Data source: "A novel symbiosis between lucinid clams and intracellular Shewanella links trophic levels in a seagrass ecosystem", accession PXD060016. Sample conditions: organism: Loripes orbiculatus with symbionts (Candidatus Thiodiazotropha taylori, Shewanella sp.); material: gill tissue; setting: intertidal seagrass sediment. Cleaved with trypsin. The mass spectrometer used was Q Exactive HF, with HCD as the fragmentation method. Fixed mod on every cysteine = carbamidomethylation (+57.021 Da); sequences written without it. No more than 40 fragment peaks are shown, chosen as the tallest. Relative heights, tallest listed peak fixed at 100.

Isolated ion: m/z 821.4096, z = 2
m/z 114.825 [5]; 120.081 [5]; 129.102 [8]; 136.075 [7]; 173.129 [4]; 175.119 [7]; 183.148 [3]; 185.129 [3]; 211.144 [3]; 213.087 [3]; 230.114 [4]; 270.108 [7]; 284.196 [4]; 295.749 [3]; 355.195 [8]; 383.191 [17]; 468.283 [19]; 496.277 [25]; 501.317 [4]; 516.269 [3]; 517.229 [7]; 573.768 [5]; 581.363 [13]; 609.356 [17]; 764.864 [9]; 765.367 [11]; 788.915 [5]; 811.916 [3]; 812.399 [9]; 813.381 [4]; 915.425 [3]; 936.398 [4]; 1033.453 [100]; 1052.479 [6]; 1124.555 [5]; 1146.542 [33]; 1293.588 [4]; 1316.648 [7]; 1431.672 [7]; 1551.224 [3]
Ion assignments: 175.119: y1; 501.317: y4; 936.398: y7; 1033.453: y8; 517.229: y8^2; 1146.542: y9; 573.768: y9^2; 1316.648: y11; 1431.672: y12; 764.864: y13^2; 211.144: b2; 383.191: b4; 496.277: b5; 609.356: b6; 183.148: a2; 355.195: a4; 468.283: a5; 581.363: a6; 812.399: precursor-H2O^2; 213.087: internal PD; 270.108: internal PDG; 284.196: internal GIL; 765.367: y13^2+i
Call: LPDGILPCCDVINR
Match probability: 99%
Other contenders: none
Mods: only the fixed ones; Calculated mass: 1640.8014 Da; Precursor error: +1.9 ppm; Matched intensity: 81%; Cleavages seen: 9 of 13; Source protein: Methanol/ethanol family PQQ-dependent dehydrogenase (JAZ07_16080, A0A9E4U5B3); Residues: 128-141; Residues whose order the peaks leave open: C8-D10, V11-N13